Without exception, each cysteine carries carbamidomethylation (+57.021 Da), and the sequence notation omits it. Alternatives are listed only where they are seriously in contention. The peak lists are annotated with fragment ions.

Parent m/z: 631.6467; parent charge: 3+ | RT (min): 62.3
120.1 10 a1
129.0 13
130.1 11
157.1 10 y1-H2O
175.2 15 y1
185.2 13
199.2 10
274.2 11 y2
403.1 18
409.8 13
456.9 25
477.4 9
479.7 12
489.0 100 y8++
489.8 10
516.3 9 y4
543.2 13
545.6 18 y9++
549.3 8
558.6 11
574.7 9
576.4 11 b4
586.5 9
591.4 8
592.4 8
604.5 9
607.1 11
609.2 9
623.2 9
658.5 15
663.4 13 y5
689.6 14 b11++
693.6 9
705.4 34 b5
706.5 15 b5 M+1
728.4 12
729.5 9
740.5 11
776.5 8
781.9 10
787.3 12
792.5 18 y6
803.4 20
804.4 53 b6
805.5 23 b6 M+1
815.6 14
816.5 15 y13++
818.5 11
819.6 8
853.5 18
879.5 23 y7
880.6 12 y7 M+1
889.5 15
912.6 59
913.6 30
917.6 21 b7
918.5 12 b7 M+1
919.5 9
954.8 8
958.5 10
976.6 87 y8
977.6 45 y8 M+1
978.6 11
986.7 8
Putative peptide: M[+15.9949]NKWEVLPSEM[+15.9949]IEVR - 0.99
Modified residues: oxidation on M1 and oxidation on M11 | Monoisotopic mass: 1891.9172 Da | Share of listed intensity explained: 51% | Bond coverage: 11 of 14 | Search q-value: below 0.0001 | From protein: Kelch repeat and K+ channel tetramerisation domain containing protein (TGME49_262150, S8F4L7) | Taxon: Toxoplasma gondii | Observed mass: 1891.918 Da

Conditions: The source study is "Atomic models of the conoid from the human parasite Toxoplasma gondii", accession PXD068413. The biological source of the sample is Toxoplasma gondii. Digestion enzyme: trypsin. MS used: Orbitrap Eclipse. MS2 resolution: low (0.5 m/z tolerance).